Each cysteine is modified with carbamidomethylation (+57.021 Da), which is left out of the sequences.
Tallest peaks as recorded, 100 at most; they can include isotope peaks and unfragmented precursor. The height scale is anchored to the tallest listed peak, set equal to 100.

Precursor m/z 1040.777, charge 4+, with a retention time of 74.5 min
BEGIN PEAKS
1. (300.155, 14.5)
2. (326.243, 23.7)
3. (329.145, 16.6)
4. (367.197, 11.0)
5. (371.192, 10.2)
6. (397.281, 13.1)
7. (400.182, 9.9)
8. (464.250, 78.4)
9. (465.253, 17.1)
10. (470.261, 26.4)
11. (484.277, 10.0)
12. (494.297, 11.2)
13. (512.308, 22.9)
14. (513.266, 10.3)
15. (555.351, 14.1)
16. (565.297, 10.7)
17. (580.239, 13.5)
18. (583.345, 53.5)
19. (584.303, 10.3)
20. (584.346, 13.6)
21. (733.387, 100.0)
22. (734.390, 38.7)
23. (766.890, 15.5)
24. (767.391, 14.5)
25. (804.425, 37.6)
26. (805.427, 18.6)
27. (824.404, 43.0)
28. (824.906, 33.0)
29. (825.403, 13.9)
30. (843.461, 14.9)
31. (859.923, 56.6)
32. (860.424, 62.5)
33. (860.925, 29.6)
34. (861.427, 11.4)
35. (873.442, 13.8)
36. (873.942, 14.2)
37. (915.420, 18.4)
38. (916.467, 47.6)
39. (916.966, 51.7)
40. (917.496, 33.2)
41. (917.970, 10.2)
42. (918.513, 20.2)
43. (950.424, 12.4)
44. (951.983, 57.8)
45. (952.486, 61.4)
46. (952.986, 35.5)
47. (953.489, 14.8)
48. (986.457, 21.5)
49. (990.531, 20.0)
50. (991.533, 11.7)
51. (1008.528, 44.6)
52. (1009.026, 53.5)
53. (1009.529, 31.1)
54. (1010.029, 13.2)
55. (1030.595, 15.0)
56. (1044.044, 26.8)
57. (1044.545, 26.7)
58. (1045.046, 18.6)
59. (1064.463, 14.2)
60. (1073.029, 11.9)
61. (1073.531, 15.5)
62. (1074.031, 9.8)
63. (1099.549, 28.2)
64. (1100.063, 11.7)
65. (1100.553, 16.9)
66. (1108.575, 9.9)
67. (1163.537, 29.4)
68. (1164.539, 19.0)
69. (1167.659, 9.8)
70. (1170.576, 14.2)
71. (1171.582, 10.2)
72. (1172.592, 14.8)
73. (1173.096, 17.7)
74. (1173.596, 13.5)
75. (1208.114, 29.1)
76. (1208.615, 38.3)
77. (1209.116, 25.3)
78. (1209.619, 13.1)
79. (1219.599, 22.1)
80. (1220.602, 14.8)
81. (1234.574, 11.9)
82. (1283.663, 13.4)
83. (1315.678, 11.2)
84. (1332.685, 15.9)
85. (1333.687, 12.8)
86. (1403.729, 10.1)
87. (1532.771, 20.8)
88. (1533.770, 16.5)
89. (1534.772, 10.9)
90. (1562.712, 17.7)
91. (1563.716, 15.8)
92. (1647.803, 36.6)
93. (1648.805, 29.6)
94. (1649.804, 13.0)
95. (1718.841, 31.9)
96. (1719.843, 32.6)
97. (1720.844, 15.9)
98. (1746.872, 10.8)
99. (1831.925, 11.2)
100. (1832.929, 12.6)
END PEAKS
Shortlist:
1. VLLADAPYFGDGLAENVAEQALAIAN[Deamidated]DYSHILAPATPYGK | 0.99
Modified residues: deamidation on N26
Molecular formula: C190H287N45O60
Theoretical neutral mass: 4159.0790 Da
Matched intensity: 79%
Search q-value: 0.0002
Source protein: Electron transfer flavoprotein subunit alpha (fixB, Q0KDF9)
Location: 57-96
Taxon: Cupriavidus necator
Observed mass: 4159.079 Da
Fragment assignments: y7 at 733.387; y4 at 464.250; y16^2+ isotope at 860.424; y18^2+ isotope at 952.486; y18^2+ at 951.983; y16^2+ at 859.923; b6 at 583.345; y19^2+ isotope at 1009.026; y17^2+ isotope at 916.966; y17^2+ at 916.467; y19^2+ at 1008.528; y15^2+ at 824.404; y7 isotope at 734.390; y23^2+ isotope at 1208.615; y8 at 804.425; y15 at 1647.803; y18^2+ 2nd isotope at 952.986; y15^2+ isotope at 824.906; y16 isotope at 1719.843; y16 at 1718.841; y19^2+ 2nd isotope at 1009.529; y16^2+ 2nd isotope at 860.925; y15 isotope at 1648.805; y23^2+ at 1208.114; y20^2+ at 1044.044; y20^2+ isotope at 1044.545; y23^2+ 2nd isotope at 1209.116; b3 at 326.243; b5 at 512.308; b12 at 1219.599; b15 at 1532.771; b9 at 990.531; y8 isotope at 805.427; y20^2+ 2nd isotope at 1045.046; y22^2+ isotope at 1173.096; y4 isotope at 465.253; int. AEQ at 329.145; b15 isotope at 1533.770; b13 at 1332.685; y16 2nd isotope at 1720.844; y14^2+ at 766.890; y10 at 1030.595; b8 at 843.461; y22^2+ at 1172.592; y18^2+ 3rd isotope at 953.489; b12 isotope at 1220.602; int. LAD at 300.155; y14^2+ isotope at 767.391; a6 at 555.351; y15^2+ 2nd isotope at 825.403; b6 isotope at 584.346; int. PYFGD at 580.239; y22^2+ 2nd isotope at 1173.596; y19^2+ 3rd isotope at 1010.029; b4 at 397.281; y23^2+ 3rd isotope at 1209.619; y15 2nd isotope at 1649.804; b13 isotope at 1333.687; y17 isotope at 1832.929; b9 isotope at 991.533; y16^2+ 3rd isotope at 861.427; b5-H2O at 494.297; y17 at 1831.925; y3 at 367.197; b15 2nd isotope at 1534.772; y5 at 565.297; int. LADA at 371.192; b14 at 1403.729; int. AEQA at 400.182; y11 at 1167.659

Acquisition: The biological material was derived from Cupriavidus necator H16. Sample details: strain: H16 (DSM 428); genome: GCA_000009285.2; material: whole cells; setting: chemostat steady state; medium: minimal medium, ammonium limitation (fructose carbon source); dilution rate: 0.25 per hour. The proteins underwent trypsin digestion. The fragmentation method was HCD, and the measurements were made on Q Exactive HF.